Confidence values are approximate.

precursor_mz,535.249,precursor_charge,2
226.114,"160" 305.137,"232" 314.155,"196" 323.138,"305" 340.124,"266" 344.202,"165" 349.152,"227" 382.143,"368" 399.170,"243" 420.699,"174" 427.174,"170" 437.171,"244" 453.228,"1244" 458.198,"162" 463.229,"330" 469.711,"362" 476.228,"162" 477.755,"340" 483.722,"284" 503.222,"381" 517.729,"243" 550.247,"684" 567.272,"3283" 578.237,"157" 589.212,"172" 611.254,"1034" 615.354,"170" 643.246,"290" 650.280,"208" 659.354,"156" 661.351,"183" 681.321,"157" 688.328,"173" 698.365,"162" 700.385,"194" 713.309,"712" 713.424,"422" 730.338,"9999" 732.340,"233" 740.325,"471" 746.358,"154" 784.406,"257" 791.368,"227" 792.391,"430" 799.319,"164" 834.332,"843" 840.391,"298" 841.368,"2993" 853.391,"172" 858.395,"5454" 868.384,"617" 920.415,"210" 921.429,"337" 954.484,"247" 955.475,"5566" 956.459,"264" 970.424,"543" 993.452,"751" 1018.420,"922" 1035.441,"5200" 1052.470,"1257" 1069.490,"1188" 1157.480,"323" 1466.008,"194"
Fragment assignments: [(453.228, "y3"), (567.272, "y4"), (730.338, "y5"), (858.395, "y6"), (503.222, "b4"), (550.247, "y4-17"), (713.309, "y5-17"), (841.368, "y6-17"), (469.711, "y7-17(2+)"), (323.138, "b3-17"), (1069.490, "prec")]
Peptide candidates:
1) NPQYNFMR, probability 98%
Molecular formula: C47H68N14O13S
Bonds covered: 4 of 7
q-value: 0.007
Precursor neutral mass: 1068.483 Da
Stretches of unproven order: N1-P2, F6-R8

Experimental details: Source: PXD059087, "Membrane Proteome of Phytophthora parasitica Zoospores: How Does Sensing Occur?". Organism of origin: Phytophthora nicotianae. Experimental condition: material: zoospore cell body membrane fraction; time: zoospore stage; medium: V8 liquid medium, then 2% water agar for 7 days, zoospores released in water; extract: membrane-enriched (Mem-PER), SDS-PAGE gel band in-gel tryptic digest. The sample was digested using trypsin. Instrument for these spectra: timsTOF Pro.